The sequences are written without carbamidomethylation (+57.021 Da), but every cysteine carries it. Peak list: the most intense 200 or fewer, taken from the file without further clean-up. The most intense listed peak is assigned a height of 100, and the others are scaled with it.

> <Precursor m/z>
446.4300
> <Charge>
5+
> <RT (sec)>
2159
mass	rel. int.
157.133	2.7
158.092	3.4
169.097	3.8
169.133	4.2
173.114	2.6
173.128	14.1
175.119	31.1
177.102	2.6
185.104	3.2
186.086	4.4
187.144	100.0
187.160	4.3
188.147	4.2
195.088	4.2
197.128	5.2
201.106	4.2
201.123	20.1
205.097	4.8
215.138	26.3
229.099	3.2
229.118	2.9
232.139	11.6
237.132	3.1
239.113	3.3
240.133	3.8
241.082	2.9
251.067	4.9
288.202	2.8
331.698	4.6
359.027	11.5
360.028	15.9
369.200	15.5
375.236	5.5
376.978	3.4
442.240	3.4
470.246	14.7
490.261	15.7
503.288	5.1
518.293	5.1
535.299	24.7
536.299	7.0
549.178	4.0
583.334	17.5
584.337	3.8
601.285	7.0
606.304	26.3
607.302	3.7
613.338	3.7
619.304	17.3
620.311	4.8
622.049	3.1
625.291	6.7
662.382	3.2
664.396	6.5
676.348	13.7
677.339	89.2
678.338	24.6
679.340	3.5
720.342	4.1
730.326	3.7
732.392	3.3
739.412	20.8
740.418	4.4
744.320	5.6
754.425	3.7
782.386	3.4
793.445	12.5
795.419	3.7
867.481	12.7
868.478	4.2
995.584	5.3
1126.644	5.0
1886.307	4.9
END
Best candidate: ISGGN(+0.98)DKQGFPMKQGVLTHGR
Certainty: 50%
Other contenders: ISGGNDKQ(+0.98)GFPMKQGVLTHGR (30%)
Localization is not certain.
Source protein: Small ribosomal subunit protein eS6 (RPS6, P62753); Residues: 52-72; Protein's organism: Homo sapiens; Neutral mass: 2227.114 Da
Annotation for the first candidate: 175.119 y1, 232.139 y2, 369.200 y3, 185.104 y3^2, 470.246 y4, 583.334 y5, 739.412 y7, 867.481 y8, 995.584 y9, 201.123 b2, 158.092 y1-NH3, 664.396 y6-H2O, 240.133 b3-H2O, 173.128 a2, 584.337 y5+i, 740.418 y7+i, 868.478 y8+i

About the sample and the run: The material is from Homo sapiens. Peptides were generated by digestion with trypsin. Fragmented using HCD.